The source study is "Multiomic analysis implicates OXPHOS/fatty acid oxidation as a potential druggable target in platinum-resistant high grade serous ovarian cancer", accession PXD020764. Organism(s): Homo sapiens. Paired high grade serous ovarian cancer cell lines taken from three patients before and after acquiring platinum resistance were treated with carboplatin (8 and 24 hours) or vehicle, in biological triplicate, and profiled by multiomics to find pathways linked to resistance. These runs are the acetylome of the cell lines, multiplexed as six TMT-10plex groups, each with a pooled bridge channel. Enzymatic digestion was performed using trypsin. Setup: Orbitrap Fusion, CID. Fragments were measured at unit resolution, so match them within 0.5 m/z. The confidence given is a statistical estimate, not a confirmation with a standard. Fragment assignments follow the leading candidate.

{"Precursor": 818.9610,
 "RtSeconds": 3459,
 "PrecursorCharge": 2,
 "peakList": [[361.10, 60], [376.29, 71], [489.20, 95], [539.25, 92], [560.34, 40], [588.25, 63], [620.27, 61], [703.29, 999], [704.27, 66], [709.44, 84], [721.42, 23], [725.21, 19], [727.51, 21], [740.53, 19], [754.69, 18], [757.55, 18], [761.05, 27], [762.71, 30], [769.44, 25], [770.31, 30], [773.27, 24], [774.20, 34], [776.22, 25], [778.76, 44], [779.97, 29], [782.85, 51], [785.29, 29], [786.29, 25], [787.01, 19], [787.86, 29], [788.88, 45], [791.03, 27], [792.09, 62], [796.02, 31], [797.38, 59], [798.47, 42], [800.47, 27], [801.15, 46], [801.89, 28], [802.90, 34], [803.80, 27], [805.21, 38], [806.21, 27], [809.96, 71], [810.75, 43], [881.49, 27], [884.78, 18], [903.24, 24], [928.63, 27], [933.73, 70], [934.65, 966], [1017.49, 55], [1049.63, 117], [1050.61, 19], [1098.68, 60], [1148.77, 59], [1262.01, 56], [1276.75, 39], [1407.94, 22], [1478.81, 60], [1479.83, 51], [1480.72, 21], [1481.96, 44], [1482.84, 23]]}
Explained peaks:
376.29: y1
539.25: y2
709.44: y3
934.65: y5
1049.63: y6
1148.77: y7
1276.75: y8
361.10: b1
489.20: b2
588.25: b3
703.29: b4
800.47: b5
928.63: b6
1098.68: b7
560.34: a3
809.96: precursor-H2O++
704.27: b4 isotope
1050.61: y6 isotope
Hits:
1. (+229.16)-MQVDPQK(+42.01)YK(+229.16) | very high
Monoisotopic mass: 1635.9060 Da
Mass error: +0.9 ppm
Intensity explained: 65%
Measured neutral mass: 1635.907 Da